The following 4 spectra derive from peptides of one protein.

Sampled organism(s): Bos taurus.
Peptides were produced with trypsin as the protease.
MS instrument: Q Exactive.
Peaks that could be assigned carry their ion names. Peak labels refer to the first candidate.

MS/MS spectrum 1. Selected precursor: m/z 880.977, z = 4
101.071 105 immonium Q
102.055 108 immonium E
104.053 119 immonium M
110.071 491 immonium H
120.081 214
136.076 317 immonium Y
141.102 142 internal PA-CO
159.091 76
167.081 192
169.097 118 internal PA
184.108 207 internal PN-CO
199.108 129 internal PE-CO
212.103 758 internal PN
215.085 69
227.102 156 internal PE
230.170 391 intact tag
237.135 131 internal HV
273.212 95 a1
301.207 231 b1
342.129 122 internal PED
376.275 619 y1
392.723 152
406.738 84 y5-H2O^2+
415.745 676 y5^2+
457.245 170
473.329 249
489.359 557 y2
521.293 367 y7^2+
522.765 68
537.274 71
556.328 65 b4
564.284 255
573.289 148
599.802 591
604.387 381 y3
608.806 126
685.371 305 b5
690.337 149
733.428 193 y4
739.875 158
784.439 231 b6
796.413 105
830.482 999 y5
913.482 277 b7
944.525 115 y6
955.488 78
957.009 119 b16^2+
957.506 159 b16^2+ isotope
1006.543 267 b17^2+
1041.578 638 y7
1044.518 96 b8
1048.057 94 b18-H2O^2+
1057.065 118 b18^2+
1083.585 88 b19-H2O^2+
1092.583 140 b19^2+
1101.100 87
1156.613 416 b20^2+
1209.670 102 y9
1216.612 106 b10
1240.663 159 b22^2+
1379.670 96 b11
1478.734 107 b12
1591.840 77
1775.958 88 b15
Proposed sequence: [+229.1629]-APSAEVEMTAYVILAHVTAQPAPNPEDLK[+229.1629], probability 99%

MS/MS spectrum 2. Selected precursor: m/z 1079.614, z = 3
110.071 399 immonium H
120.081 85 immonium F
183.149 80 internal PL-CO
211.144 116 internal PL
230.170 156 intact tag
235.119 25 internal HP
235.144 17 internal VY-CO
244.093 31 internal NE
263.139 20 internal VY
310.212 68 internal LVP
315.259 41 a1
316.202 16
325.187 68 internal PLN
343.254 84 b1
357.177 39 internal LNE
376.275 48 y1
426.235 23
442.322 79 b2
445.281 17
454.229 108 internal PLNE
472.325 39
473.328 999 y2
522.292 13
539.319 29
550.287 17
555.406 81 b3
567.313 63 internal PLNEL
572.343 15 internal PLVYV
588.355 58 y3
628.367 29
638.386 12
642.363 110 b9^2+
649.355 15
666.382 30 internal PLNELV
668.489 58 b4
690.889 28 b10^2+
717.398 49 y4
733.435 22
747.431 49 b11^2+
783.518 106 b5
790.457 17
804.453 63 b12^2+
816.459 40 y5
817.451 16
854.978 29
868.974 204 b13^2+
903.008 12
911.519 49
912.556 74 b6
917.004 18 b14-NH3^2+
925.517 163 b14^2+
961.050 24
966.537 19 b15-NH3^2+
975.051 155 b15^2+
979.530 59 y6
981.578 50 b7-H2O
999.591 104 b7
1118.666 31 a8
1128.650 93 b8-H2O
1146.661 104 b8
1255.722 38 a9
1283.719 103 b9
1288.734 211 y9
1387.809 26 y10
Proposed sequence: [+229.1629]-IVLLDESFHPLNELVPLVYVEDPK[+229.1629], probability 99%

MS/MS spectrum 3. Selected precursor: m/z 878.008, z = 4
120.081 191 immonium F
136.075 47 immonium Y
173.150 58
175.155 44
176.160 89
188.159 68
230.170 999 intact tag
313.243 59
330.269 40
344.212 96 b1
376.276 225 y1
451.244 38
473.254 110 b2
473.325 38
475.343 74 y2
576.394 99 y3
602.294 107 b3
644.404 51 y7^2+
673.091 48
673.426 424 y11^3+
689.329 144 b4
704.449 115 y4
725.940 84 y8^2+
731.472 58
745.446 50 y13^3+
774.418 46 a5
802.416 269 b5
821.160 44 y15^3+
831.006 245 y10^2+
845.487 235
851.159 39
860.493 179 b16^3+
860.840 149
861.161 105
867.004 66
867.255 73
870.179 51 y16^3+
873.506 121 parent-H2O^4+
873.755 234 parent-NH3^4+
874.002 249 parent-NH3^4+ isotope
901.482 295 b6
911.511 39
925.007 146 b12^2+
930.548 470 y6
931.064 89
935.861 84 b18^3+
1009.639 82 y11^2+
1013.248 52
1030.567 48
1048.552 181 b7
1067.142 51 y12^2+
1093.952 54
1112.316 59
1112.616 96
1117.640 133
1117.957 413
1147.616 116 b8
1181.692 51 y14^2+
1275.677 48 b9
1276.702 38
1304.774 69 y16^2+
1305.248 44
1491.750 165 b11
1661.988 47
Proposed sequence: [+229.1629]-NEESLVFVQTDK[+229.1629]PIYK[+229.1629]PEQTVK[+229.1629], probability 99%

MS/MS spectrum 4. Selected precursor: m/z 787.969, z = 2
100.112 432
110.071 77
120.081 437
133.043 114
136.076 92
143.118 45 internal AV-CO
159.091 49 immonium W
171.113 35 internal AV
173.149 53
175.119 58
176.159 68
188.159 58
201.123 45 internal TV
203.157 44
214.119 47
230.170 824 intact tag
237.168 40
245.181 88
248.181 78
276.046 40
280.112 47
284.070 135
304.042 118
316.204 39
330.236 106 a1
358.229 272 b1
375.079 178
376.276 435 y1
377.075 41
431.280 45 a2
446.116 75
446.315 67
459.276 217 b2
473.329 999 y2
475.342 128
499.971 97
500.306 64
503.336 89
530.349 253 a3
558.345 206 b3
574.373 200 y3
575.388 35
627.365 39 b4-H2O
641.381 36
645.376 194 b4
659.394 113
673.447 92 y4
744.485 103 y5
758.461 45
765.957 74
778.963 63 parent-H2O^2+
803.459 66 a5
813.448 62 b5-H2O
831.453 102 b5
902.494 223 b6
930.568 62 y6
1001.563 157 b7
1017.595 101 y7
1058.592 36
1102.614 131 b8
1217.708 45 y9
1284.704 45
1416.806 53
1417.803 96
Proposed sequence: [+229.1629]-QTVSWAVTPK[+229.1629], probability 99%

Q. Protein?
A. Alpha-2-macroglobulin (A2M, Q7SIH1).